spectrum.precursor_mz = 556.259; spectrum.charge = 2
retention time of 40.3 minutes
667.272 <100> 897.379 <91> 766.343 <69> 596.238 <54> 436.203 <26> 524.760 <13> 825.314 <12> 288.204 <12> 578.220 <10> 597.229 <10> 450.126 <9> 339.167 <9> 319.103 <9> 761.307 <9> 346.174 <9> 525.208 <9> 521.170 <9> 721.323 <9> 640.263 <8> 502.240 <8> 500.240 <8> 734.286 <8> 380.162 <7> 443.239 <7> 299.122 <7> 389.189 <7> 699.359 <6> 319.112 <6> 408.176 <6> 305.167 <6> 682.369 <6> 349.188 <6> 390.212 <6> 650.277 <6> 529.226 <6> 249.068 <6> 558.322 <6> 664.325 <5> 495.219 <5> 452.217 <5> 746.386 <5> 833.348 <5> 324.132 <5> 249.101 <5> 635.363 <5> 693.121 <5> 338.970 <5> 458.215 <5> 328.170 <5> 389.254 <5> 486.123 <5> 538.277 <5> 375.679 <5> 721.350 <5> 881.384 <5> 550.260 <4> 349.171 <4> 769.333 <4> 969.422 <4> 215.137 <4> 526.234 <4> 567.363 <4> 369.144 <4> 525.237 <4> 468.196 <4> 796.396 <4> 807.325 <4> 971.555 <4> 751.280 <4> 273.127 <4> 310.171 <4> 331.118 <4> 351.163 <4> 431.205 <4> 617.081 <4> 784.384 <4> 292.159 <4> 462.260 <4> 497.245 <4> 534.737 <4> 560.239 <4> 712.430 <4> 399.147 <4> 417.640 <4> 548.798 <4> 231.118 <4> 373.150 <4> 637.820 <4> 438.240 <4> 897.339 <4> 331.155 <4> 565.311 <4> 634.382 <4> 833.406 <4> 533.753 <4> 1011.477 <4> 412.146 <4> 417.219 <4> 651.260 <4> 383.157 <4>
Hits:
  TLMVAC(+57.02)SSDK	0.99
Formula: C44H78N12O17S2 | Monoisotopic mass: 1110.5049 Da | Bonds covered: 6 of 9 | From protein: ATP synthase subunit gamma, mitochondrial (atp3, O74754)
Fragment annotation: 349.171 = y3; 436.203 = y4; 596.238 = y5; 667.272 = y6; 766.343 = y7; 897.379 = y8; 215.137 = b2; 346.174 = b3; 331.155 = y3-H2O; 578.220 = y5-H2O; 328.170 = b3-H2O; 319.103 = int AC(+57.02)S; 450.126 = int C(+57.02)SSD

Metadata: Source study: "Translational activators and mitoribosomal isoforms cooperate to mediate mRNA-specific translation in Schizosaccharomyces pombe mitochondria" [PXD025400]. Source organism: Schizosaccharomyces pombe 927. Sample details: material: mitochondria; extract: anti-cMyc immunoprecipitate. The enzyme used for digestion was trypsin. Instrument: timsTOF Pro.